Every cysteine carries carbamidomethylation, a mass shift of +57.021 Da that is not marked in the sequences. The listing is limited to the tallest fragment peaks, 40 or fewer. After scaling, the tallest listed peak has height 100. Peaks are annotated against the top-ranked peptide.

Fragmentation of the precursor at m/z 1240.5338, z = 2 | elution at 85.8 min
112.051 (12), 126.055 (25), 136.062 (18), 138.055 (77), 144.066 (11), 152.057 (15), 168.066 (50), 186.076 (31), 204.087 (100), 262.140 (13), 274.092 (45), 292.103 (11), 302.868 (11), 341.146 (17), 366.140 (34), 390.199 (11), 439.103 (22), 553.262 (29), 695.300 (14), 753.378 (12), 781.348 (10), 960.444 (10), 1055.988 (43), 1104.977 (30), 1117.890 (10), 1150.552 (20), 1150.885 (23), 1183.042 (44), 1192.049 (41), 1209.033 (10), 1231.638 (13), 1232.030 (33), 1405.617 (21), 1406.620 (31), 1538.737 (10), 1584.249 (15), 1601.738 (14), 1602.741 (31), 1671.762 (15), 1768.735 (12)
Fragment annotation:
ion	m/z
y2+ +DK	262.140
y3+ +Q	390.199
y4+ +Y	553.262
y6+ +SL	753.378
y12+	1405.617
y14+ +PV	1601.738
y15+ +S[+79.9663]	1768.735
b7-NH3+	695.300
b8-H3PO4+	781.348
prec-NH3++	1232.030
y12+ iso1	1406.620
Matches:
  QGSPDQVS[+79.9663]PVSEM[+15.9949]TSTSLYQDK, very likely
Modifications: phosphorylation on S8 and oxidation on M13
Calculated mass: 2479.0462 Da
Precursor error: +2.8 ppm
Explained intensity: 20%
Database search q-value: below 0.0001
Species: Homo sapiens
Neutral mass: 2479.053 Da
Residues whose order the peaks leave open: Q1-V7, P9-V10, S11-T16, S17-L18, D21-K22

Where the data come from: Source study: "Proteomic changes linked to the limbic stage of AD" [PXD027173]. Sample source (organism): Homo sapiens. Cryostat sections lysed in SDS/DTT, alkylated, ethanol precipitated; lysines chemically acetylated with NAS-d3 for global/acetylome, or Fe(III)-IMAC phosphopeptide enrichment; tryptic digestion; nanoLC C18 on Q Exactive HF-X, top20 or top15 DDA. Recorded for this sample: material: brain tissue, entorhinal cortex; clinical group: Alzheimer's disease (Braak stage III-IV); extract: Fe(III)-IMAC phosphopeptide enrichment. Digestion was done with trypsin. Acquired with HCD fragmentation.